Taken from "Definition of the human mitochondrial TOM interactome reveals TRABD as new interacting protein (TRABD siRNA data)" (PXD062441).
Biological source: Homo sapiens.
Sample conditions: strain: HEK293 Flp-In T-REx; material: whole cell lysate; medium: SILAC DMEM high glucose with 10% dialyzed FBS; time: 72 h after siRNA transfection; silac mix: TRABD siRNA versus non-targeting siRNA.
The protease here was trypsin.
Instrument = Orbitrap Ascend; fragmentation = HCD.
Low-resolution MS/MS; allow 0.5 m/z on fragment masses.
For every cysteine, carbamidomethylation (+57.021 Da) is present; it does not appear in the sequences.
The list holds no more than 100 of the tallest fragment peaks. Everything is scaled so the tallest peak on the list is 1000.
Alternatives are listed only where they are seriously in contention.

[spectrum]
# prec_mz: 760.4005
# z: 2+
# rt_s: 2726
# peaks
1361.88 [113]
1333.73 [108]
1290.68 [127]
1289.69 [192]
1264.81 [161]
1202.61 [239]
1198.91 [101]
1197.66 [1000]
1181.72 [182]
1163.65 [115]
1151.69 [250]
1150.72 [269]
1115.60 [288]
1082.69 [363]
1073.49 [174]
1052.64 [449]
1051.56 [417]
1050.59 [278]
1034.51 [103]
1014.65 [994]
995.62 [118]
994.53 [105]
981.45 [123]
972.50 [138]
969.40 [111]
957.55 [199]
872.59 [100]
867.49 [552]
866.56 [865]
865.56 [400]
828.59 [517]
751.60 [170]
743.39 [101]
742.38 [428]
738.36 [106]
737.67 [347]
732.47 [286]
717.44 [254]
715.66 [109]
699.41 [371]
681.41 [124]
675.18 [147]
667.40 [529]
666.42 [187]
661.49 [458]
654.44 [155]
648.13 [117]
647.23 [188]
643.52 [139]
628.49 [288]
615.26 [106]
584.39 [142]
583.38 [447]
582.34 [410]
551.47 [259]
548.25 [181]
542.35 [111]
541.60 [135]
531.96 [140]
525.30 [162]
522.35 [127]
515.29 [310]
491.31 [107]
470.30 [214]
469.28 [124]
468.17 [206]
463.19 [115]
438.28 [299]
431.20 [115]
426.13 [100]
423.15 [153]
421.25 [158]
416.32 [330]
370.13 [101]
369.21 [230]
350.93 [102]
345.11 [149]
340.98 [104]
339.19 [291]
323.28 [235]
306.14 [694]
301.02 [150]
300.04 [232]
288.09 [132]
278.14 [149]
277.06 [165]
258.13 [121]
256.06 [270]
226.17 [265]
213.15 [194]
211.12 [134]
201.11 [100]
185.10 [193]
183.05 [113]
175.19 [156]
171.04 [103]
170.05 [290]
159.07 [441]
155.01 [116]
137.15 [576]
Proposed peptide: WK(+8)DTDEADLVLAK(+8), confident, 99%
Modifications: a heavy SILAC label on K2 and a heavy SILAC label on K13
Mass error: -2.4 ppm
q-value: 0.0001
Observed mass: 1518.786 Da
Stretches of unproven order: L9-V10
Peak identities: 137.15 is y1-18, 155.01 is y1, 226.17 is y2, 306.14 is b2-17, 323.28 is b2, 339.19 is y3, 421.25 is b3-17 or y4-17, 438.28 is b3 or y4, 491.31 is y9^2, 522.35 is b4-17, 551.47 is y5, 654.44 is b5, 666.42 is y6, 667.40 is y12^2, 737.67 is y7, 751.60 is precursor-18^2, 866.56 is y8, 867.49 is y8 13C, 969.40 is b8, 981.45 is y9, 1082.69 is y10, 1163.65 is b10-18, 1181.72 is b10, 1197.66 is y11, 1333.73 is y12